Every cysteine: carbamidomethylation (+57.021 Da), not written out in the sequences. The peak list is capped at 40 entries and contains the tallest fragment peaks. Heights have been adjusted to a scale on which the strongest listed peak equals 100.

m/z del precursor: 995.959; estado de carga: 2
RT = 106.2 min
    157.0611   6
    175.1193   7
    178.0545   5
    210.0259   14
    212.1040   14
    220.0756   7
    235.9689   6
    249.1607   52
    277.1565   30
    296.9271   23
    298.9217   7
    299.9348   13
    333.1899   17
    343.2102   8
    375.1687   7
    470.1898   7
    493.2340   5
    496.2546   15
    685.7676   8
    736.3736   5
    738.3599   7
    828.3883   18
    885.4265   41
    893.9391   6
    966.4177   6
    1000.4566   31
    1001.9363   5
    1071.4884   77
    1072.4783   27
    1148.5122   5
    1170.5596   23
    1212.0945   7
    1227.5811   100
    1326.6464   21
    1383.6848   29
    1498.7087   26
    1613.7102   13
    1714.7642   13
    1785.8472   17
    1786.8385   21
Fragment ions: y1 175.12; y3 333.19; y4 496.25; y6 738.36; y7 885.43; y8 1000.46; y9 1071.49; y10 1170.56; y11 1227.58; y12 1326.65; y13 1383.68; y14 1498.71; y15 1613.71; y16 1714.76; b2 277.16; b4 493.23; a2 249.16
Leading candidate: YLTDN[Deamidated]GVGVADFNQYGTR [0.99]
Monoisotopic mass: 1989.9068 Da
Share of listed intensity explained: 68%
Bond coverage: 14 of 17

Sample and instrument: Digestion enzyme: trypsin. Acquisition was done on Q Exactive.